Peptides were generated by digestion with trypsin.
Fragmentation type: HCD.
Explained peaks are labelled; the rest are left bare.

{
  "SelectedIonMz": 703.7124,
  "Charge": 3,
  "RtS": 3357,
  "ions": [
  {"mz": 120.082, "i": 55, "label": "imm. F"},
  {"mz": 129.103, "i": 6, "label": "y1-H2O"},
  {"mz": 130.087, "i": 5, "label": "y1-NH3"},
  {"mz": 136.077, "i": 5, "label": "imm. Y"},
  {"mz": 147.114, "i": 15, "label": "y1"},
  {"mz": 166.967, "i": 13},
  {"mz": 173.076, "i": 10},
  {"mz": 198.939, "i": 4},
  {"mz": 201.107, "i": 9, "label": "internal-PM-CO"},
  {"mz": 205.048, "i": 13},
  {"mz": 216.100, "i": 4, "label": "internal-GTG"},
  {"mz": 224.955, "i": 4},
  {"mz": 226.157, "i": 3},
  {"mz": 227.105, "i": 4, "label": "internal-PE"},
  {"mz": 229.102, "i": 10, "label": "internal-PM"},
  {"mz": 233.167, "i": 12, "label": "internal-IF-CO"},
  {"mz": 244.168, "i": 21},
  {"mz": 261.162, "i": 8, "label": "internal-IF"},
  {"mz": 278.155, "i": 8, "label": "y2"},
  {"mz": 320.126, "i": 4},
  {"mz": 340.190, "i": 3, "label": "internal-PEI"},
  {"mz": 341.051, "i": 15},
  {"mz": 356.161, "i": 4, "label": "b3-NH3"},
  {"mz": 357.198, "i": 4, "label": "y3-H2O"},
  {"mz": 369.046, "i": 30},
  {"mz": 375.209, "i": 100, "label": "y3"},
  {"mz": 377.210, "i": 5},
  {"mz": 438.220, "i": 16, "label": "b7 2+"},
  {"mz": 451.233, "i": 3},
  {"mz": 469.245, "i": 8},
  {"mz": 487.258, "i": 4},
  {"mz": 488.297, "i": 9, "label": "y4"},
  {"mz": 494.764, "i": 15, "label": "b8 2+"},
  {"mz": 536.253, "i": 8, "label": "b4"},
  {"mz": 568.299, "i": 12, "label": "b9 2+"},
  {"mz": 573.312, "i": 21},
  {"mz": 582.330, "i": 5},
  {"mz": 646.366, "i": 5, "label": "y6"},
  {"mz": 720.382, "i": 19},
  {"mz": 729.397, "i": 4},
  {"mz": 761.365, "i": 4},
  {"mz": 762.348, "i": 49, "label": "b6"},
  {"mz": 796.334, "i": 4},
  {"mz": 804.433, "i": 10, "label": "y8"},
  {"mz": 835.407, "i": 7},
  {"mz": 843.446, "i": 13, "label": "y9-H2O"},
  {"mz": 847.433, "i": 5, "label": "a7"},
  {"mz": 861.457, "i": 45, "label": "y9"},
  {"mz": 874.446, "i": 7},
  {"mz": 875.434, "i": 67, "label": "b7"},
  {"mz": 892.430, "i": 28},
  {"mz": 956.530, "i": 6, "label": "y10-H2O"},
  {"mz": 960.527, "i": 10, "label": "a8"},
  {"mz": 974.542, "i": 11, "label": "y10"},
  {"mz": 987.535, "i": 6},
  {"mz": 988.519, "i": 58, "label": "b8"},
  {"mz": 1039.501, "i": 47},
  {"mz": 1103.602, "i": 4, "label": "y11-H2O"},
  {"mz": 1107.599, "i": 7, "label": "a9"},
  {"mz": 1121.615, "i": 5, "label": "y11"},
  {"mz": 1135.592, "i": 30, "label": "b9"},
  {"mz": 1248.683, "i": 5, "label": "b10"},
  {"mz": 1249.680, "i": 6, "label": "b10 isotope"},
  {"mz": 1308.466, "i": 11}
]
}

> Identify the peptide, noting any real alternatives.
RSQ(+0.98)YPEIIFLGTGSAIPMK
Probability: 99%